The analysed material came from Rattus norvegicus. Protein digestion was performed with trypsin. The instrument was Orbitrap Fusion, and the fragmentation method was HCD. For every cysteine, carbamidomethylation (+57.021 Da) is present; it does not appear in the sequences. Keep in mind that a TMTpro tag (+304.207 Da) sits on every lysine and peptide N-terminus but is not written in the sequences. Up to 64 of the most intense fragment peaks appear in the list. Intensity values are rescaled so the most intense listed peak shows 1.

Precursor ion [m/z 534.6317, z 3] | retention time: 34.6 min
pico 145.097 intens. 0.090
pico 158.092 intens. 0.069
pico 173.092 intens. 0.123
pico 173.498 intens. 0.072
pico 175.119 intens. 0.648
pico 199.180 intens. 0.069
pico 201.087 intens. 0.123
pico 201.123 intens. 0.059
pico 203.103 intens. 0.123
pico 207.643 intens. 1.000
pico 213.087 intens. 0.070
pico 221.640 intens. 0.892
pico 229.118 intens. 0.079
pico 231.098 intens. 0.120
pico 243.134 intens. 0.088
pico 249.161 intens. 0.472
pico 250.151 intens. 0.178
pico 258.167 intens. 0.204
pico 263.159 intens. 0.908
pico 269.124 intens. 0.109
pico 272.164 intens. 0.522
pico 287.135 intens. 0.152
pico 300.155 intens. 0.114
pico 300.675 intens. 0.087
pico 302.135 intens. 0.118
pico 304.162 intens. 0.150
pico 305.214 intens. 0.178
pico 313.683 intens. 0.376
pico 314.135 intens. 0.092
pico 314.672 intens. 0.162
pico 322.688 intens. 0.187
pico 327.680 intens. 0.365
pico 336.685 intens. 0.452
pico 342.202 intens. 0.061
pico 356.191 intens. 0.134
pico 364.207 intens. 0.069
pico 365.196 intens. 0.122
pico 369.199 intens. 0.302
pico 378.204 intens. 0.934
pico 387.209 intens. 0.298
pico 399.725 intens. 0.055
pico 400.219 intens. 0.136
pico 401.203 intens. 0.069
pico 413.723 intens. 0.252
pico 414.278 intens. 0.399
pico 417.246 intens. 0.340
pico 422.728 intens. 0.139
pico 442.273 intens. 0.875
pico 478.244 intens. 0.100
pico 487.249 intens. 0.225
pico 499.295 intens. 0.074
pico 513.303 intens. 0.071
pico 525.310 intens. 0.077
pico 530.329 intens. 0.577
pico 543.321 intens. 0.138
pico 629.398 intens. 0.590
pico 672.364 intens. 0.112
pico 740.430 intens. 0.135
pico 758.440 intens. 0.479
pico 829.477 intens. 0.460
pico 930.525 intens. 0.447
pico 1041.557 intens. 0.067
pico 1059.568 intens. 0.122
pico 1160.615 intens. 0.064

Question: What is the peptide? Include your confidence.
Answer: HTETAEVLLER (confidence 99%)

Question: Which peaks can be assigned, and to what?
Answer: 145.097 = internal TA-CO, 158.092 = y1-NH3, 173.092 = internal TA, 175.119 = y1, 201.087 = internal AE, 201.123 = internal EV-CO, 203.103 = internal TE-CO, 213.087 = internal TE-H2O, 221.640 = b1²⁺, 229.118 = internal EV, 231.098 = internal TE, 243.134 = internal LE, 263.159 = b2-H2O²⁺, 272.164 = b2²⁺, 287.135 = y2-NH3, 300.155 = internal AEV, 302.135 = internal ETA, 304.162 = y2, 305.214 = cleaved tag, 327.680 = b3-H2O²⁺, 336.685 = b3²⁺, 342.202 = internal EVL, 378.204 = b4-H2O²⁺, 387.209 = b4²⁺, 400.219 = y3-NH3, 401.203 = internal TAEV, 413.723 = b5-H2O²⁺, 414.278 = a1, 417.246 = y3, 422.728 = b5²⁺, 442.273 = b1, 478.244 = b6-H2O²⁺, 487.249 = b6²⁺, 513.303 = y4-NH3, 525.310 = b2-H2O, 530.329 = y4, 543.321 = b2, 629.398 = y5, 672.364 = b3, 740.430 = y6-H2O, 758.440 = y6, 829.477 = y7, 930.525 = y8, 1041.557 = y9-H2O, 1059.568 = y9, 1160.615 = y10

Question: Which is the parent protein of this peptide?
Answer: 3-hydroxyisobutyryl-CoA hydrolase, mitochondrial (Hibch, Q5XIE6), residues 31 to 41.

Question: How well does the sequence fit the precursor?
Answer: Against the calculated m/z of 534.6321, the error is -0.8 ppm.